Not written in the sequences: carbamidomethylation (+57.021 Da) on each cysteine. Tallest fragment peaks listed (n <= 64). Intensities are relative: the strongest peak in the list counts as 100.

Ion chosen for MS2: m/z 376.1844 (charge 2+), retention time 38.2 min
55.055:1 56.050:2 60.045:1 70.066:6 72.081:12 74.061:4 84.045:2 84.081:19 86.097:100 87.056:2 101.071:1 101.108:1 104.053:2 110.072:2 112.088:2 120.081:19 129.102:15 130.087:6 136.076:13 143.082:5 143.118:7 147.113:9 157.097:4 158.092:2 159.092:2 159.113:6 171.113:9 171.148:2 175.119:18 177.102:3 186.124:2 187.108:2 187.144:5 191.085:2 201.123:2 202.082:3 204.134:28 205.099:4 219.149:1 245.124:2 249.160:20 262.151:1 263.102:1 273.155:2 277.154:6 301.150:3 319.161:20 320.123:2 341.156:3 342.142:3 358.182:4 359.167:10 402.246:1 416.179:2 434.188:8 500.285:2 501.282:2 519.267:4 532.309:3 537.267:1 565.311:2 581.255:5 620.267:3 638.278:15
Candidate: LGFDN[Deamidated]GK, probability 99%
PTMs: deamidation on N5 | Molecular formula: C33H50N8O12 | Theoretical neutral mass: 750.3548 Da | Precursor error: -0.8 ppm | Explained intensity: 63% | Organism: Segatella baroniae | Observed mass: 750.354 Da | Stretches of unproven order: none
Fragment ions: 84.081 -> immonium K-NH3, 86.097 -> immonium L/I, 101.108 -> immonium K, 120.081 -> immonium F, 129.102 -> y1-H2O, 130.087 -> y1-NH3, 143.118 -> a2, 147.113 -> y1, 171.113 -> b2, 177.102 -> internal-GF-CO, 186.124 -> y2-H2O, 187.108 -> y2-NH3, 204.134 -> y2, 205.099 -> internal-GF, 263.102 -> internal-FD, 301.150 -> y3-H2O, 319.161 -> y3, 320.123 -> internal-GFD, 416.179 -> y4-H2O, 434.188 -> y4, 581.255 -> y5, 620.267 -> y6-H2O, 638.278 -> y6

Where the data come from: Taxonomy: Segatella baroniae B14. Sample details: strain: B14; material: cells; medium: M2-B. Cleaved with trypsin. Acquisition details: instrument Q Exactive HF, fragmentation HCD.